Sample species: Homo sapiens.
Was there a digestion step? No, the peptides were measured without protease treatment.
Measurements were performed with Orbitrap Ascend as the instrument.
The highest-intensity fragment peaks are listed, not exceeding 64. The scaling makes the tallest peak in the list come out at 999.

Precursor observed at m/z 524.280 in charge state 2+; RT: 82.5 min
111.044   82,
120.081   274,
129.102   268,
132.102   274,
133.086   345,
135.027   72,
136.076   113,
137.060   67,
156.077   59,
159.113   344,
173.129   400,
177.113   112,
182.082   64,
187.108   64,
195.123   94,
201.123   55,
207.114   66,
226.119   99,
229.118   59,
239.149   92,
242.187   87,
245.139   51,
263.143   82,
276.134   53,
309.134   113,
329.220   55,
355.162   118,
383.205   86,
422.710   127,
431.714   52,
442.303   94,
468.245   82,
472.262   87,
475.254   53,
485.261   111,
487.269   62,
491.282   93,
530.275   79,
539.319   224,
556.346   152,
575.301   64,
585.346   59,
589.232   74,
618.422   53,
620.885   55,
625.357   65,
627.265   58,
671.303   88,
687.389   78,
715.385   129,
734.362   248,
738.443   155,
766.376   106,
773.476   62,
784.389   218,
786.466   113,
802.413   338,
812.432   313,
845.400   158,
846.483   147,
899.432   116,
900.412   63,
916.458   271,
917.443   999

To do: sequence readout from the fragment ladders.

The precursor's neutral mass is 1046.545 Da, given m/z 524.280 and charge 2+.

The b series is read from the N-terminus and starts from a proton (1.007):
b2 242.187: +241.180 = a mass that would fit K + L/I
b3 329.220: +87.033 = S
b4 442.303: +113.083 = L/I
b5 556.346: +114.043 = N
b6 687.389: +131.043 = M
b7 802.413: +115.024 = D
b8 916.458: +114.045 = N
Gap from the last b ion to MH+ - H2O: 113.08 = L/I

From these steps alone: {241.180}SLNMDNL. L = Leu or Ile.

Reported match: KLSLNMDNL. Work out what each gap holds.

241.180 Da is KL, whose residues add up to 241.179.
The whole peptide comes to 1046.543 Da, against 1046.545 measured.

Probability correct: 99%
Marked peaks: 802.41 -> b7+ | 132.10 -> y1+ | 916.46 -> b8+ | 539.32 -> b5-NH3+ | 556.35 -> b5+ | 899.43 -> b8-NH3+ | 442.30 -> b4+ | 242.19 -> b2+ | 687.39 -> b6+ | 589.23 -> y5-NH3+ | 229.12 -> y2-NH3+ | 329.22 -> b3+